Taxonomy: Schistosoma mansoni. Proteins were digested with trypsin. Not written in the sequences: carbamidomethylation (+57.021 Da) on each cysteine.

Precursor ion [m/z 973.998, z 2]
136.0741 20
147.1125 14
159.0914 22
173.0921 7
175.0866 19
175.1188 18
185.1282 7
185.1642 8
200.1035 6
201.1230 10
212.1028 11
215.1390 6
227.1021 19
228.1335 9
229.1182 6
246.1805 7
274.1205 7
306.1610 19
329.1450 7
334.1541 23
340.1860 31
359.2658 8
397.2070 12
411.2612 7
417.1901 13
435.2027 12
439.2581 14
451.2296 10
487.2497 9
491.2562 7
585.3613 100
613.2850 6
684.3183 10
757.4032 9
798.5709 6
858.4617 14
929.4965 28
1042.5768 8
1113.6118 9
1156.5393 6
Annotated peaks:
  585.3613 y5
  340.1860 PEL internal
  929.4965 y9
  334.1541 b2
  159.0914 immonium W
  306.1610 a2
  227.1021 PE internal
  147.1125 y1
  858.4617 y8
  439.2581 PELV internal
  417.1901 b3-H2O
  435.2027 b3
  1113.6118 y11
  757.4032 y7
  359.2658 y3
  1042.5768 y10
  185.1282 AI internal
  329.1450 AQE internal
  246.1805 y2
  173.0921 TA internal
  200.1035 AQ internal
Possible sequences:
1. FWTAAQEAIATGDPELVK (0.99)
Modified residues: none
Intensity explained: 67%
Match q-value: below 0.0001
From protein: ANK_REP_REGION domain-containing protein (A0A3Q0KJ74)
Location: 75-92
Protein's organism: Schistosoma mansoni
Measured neutral mass: 1945.981 Da
Order not fixed by the main ion series: F1-W2, A4-E7, G12-D13, P14-E15